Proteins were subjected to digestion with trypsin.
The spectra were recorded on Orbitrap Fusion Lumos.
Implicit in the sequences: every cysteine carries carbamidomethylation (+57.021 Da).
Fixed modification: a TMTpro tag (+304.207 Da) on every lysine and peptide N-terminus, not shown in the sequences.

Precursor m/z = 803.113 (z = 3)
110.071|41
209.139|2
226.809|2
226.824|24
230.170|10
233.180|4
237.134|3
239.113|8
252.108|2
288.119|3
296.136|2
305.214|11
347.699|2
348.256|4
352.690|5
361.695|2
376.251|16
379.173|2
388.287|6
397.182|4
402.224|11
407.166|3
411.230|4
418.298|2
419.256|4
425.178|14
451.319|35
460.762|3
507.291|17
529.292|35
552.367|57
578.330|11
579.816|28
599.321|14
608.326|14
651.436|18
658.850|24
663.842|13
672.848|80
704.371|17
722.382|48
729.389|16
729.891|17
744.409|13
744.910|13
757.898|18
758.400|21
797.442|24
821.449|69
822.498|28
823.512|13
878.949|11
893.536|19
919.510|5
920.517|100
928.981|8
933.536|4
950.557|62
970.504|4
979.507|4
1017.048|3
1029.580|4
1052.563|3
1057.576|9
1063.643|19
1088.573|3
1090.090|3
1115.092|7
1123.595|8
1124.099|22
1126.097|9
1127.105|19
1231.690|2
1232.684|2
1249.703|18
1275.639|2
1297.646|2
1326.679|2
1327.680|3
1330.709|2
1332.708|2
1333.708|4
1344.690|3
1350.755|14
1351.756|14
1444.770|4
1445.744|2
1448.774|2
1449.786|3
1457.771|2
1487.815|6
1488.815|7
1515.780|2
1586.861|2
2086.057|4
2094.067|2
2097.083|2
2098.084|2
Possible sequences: {"AMAGSVVHTGEIGAGNVTK": 0.99}
PTMs: only the fixed ones
Molecular formula: C91[13C]14H177N25[15N]4O32S
Calculated mass: 2406.3186 Da
Bond coverage: 16 of 18
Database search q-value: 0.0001
Precursor neutral mass: 2406.317 Da
Annotated peaks: 451.319 [y1]; 552.367 [y2]; 651.436 [y3]; 822.498 [y5]; 893.536 [y6]; 950.557 [y7]; 1063.643 [y8]; 1249.703 [y10]; 1350.755 [y11]; 1487.815 [y12]; 744.409 [y12²⁺]; 376.251 [b1]; 507.291 [b2]; 578.330 [b3]; 722.382 [b5]; 821.449 [b6]; 920.517 [b7]; 1057.576 [b8]; 529.292 [b8²⁺]; 579.816 [b9²⁺]; 608.326 [b10²⁺]; 1344.690 [b11]; 672.848 [b11²⁺]; 1457.771 [b12]; 729.389 [b12²⁺]; 757.898 [b13²⁺]; 878.949 [b16²⁺]; 933.536 [y7-NH3]; 1231.690 [y10-H2O]; 1232.684 [y10-NH3]; 704.371 [b5-H2O]; 599.321 [b10-H2O²⁺]; 1326.679 [b11-H2O]; 663.842 [b11-H2O²⁺]; 970.504 [b18-NH3²⁺]; 348.256 [a1]; 1029.580 [a8]; 797.442 [p-NH3³⁺]; 209.139 [int(VH-CO)]; 237.134 [int(VH)]; 239.113 [int(HT)]; 288.119 [int(TGE)]; 296.136 [int(HTG)]; 425.178 [int(HTGE)]; 110.071 [imm(H)]; 305.214 [cleaved tag]; 729.891 [b12²⁺ M+1]; 744.910 [y12²⁺ M+1]; 758.400 [b13²⁺ M+1]; 1327.680 [b11-H2O M+1]; 1351.756 [y11 M+1]; 1488.815 [y12 M+1]